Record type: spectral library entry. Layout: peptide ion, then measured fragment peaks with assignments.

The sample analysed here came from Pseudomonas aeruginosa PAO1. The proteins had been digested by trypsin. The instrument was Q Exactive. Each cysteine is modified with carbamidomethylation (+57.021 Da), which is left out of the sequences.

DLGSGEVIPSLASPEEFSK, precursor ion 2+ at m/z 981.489
(187.071, 34) <internal-GE>
(201.123, 69) <a2>
(229.118, 74) <b2>
(274.104, 32) <internal-SGE>
(286.139, 92) <b3>
(331.124, 48) <internal-GSGE>
(355.161, 41) <b4-18>
(356.145, 46) <internal-PEE>
(373.171, 86) <b4>
(381.214, 46) <y3>
(412.181, 48) <b5-18>
(430.192, 83) <b5>
(456.245, 29) <internal-PSLAS>
(498.256, 30)
(510.257, 40) <y4>
(523.215, 36)
(525.266, 33)
(527.209, 38)
(531.241, 30) <a6>
(541.225, 85) <b6-18>
(543.277, 54)
(559.235, 176) <b6>
(622.284, 55)
(627.297, 30)
(630.308, 51) <a7>
(640.293, 122) <b7-18>
(658.303, 263) <b7>
(736.349, 311) <y6>
(753.375, 48) <b8-18>
(771.389, 62) <b8>
(811.383, 36)
(823.381, 163) <y7>
(894.418, 87) <y8>
(958.454, 32)
(1007.505, 31) <y9>
(1094.542, 41) <y10>
(1173.583, 58) <y11-18>
(1191.587, 1000) <y11>
(1304.674, 201) <y12>
(1403.729, 72) <y13>
Est. probability: 0.99

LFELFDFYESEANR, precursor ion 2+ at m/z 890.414
(175.118, 90) <y1>
(197.127, 49)
(215.138, 171) <internal-EL-28>
(233.164, 977) <a2>
(243.132, 171) <internal-EL>
(249.123, 37) <internal-FE-28>
(261.159, 946) <b2>
(263.101, 54) <internal-FD>
(277.117, 291) <internal-FE>
(289.159, 40) <y2>
(351.933, 44)
(360.197, 72) <y3>
(362.203, 56) <a3>
(372.189, 70) <b3-18>
(376.186, 140) <internal-LFD>
(390.200, 712) <b3>
(410.170, 53) <internal-FDF>
(475.291, 51)
(487.217, 58)
(537.270, 47) <internal-FELF>
(551.247, 49)
(576.270, 419) <y5>
(705.310, 312) <y6>
(737.909, 54)
(868.378, 513) <y7>
(893.450, 57)
(1015.446, 667) <y8>
(1130.467, 890) <y9>
(1277.541, 1000) <y10>
(1390.617, 431) <y11>
(1519.656, 360) <y12>
Est. probability: 0.99